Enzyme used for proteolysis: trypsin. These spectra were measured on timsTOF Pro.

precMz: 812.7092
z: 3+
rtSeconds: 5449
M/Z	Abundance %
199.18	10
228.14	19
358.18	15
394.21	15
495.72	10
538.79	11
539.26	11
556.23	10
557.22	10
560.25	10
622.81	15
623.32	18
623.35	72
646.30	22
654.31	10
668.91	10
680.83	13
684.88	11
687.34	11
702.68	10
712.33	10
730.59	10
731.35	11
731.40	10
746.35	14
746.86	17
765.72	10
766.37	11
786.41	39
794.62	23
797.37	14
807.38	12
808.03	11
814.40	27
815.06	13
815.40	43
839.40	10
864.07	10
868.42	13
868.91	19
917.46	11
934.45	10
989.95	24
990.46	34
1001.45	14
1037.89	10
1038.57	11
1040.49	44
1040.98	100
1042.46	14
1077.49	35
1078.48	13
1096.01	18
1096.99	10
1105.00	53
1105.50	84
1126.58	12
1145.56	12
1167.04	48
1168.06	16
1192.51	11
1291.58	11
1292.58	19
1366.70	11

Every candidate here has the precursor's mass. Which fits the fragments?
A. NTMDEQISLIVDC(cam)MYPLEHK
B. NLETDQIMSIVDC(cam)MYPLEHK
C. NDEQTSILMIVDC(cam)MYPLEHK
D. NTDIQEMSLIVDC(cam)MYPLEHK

NLETDQIMSIVDC(cam)MYPLEHK, choice B. Count the b and y ions that match: 8 for A, 15 for B, 8 for C and 9 for D.

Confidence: 99%
Fragment ions: 623.35 y5, 786.41 y6, 917.46 y7, 1077.49 y8, 1192.51 y9, 1291.58 y10, 646.30 y10 2+, 746.35 y12 2+, 868.42 y14 2+, 989.95 y16 2+, 1040.49 y17 2+, 1105.00 y18 2+, 228.14 b2, 814.40 b7, 1145.56 b10, 1096.01 y18-H2O 2+, 556.23 b5-NH3, 797.37 b7-NH3, 868.91 y14 2+ iso1, 990.46 y16 2+ iso1, 1040.98 y17 2+ iso1, 1105.50 y18 2+ iso1